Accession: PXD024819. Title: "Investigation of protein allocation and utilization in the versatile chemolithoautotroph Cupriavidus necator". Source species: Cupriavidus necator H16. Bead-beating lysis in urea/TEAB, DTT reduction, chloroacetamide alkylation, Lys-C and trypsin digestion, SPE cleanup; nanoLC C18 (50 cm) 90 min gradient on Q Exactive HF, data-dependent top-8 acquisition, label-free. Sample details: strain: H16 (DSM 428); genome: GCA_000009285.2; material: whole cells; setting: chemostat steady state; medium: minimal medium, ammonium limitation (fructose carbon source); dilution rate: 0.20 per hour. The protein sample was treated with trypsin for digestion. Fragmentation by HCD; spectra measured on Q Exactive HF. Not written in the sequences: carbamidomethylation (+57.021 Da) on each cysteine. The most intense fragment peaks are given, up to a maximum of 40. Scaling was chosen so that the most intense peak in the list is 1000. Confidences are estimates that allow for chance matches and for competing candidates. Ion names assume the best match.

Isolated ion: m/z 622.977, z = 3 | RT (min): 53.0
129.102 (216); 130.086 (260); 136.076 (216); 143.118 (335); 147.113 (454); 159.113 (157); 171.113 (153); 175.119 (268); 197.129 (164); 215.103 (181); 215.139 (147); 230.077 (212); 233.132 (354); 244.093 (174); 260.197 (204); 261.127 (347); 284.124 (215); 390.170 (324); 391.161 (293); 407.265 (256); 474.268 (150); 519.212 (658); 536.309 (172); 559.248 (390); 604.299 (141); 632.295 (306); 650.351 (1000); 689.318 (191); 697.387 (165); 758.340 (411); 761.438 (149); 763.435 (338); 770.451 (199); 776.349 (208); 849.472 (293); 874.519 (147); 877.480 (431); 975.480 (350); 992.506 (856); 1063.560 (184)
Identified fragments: y(1)-H2O 129.102; y(1)-NH3 130.086; int. IG-CO 143.118; y(1) 147.113; int. IG 171.113; b(2)-CH4SO 197.129; int. VD 215.103; int. DN 230.077; a(2) 233.132; int. NE 244.093; y(2) 260.197; b(2) 261.127; b(3) 390.170; int. NEF 391.161; y(3) 407.265; b(4) 519.212; y(4) 536.309; a(5) 604.299; b(5) 632.295; y(5) 650.351; b(6) 689.318; b(7)-H2O 758.340; y(6) 763.435; b(7) 776.349; y(7) 877.480; y(8)-NH3 975.480; y(8) 992.506
Leading candidate: M(+15.99)LEEIGSVDNINEFIK
Est. probability: 99%
Modified residues: oxidation on M1
Matched intensity: 77%
Cleavages seen: 14 of 15
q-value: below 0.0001
Protein match: Citrate synthase (cisY, Q0K8G2)
Residues: 279-294
Residues whose order the peaks leave open: M1-L2